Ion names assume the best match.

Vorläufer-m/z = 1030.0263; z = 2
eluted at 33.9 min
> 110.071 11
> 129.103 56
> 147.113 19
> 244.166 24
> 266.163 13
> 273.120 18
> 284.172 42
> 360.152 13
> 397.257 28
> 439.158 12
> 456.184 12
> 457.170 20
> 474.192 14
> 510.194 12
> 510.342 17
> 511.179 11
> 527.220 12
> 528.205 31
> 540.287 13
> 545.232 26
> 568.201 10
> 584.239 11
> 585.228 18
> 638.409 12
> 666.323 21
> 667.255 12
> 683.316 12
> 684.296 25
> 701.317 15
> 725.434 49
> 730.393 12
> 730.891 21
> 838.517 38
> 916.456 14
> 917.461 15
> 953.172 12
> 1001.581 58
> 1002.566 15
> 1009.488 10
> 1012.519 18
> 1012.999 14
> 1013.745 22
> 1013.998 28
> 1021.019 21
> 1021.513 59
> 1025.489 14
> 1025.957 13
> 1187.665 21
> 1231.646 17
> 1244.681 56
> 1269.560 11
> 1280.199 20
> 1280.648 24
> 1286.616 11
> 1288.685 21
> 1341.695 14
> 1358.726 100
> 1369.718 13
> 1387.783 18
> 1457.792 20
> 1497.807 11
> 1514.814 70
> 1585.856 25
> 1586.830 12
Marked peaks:
y1: 147.113
y2: 284.172
y3: 397.257
y4: 510.342
y6: 725.434
y7: 838.517
y8: 1001.581
y9: 1187.665
y10: 1244.681
y11: 1358.726
y12: 1457.792
y13: 1514.814
y14: 1585.856
b3: 273.120
b4: 360.152
b5: 474.192
b6: 545.232
b8: 701.317
y1-H2O: 129.103
y2-H2O: 266.163
y11-NH3: 1341.695
b5-H2O: 456.184
b5-NH3: 457.170
b6-H2O: 527.220
b6-NH3: 528.205
b7-H2O: 584.239
b7-NH3: 585.228
b8-H2O: 683.316
b8-NH3: 684.296
parent-H2O++: 1021.019
parent-NH3++: 1021.513
Imm-H: 110.071
Proposed peptides: {"TGNSNAGVNGWYLSQILHK": "about even", "TGNSNAGVNGWYLSQLLHK": "about even"}

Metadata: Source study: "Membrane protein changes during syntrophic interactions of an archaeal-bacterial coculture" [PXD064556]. Organisms in this study: Nitratidesulfovibrio vulgaris str. Hildenborough and Methanococcus maripaludis S2. Sample details: treatment: monoculture; material: whole cells; medium: CCMA medium, anaerobic, 37 °C; time: stationary phase. Digestion was done with trypsin. Fragmentation was carried out by HCD, with Orbitrap Exploris 480 as the instrument.